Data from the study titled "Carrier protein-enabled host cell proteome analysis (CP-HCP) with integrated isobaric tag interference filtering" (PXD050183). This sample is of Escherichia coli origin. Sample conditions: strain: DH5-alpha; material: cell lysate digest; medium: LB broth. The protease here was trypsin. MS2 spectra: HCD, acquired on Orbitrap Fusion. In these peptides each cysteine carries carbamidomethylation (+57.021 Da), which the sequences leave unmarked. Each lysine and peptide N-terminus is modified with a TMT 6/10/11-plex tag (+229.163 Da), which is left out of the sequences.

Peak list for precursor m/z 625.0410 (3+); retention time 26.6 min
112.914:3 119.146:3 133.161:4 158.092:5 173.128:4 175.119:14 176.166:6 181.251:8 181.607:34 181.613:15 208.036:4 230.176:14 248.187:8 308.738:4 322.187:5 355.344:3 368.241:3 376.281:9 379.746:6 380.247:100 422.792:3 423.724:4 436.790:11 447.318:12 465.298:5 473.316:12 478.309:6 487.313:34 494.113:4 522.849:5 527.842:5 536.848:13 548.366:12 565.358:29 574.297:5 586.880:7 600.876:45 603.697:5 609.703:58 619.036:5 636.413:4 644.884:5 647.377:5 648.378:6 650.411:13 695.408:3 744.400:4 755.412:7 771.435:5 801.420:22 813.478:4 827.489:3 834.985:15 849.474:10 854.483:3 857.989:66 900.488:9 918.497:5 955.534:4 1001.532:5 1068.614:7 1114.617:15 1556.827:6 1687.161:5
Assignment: KGDLTVGAVLS[+27.9949]GNR (fairly high, 85%)
Molecular formula: C75[13C]8H143N21[15N]2O25
Calculated mass: 1872.0835 Da
Error: +9.4 ppm
Explained intensity: 45%
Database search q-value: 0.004
Protein: Aconitate hydratase (acnA, Q8X7C7)
Species: Escherichia coli
Observed mass: 1872.101 Da
Annotated peaks:
175.119 y1
574.297 y5
744.400 y7
801.420 y8
900.488 y9
1001.532 y10
1114.617 y11
380.247 b3^2
436.790 b4^2
487.313 b5^2
536.848 b6^2
565.358 b7^2
600.876 b8^2
650.411 b9^2
158.092 y1-NH3
478.309 b5-H2O^2
527.842 b6-H2O^2
619.036 precursor-H2O^3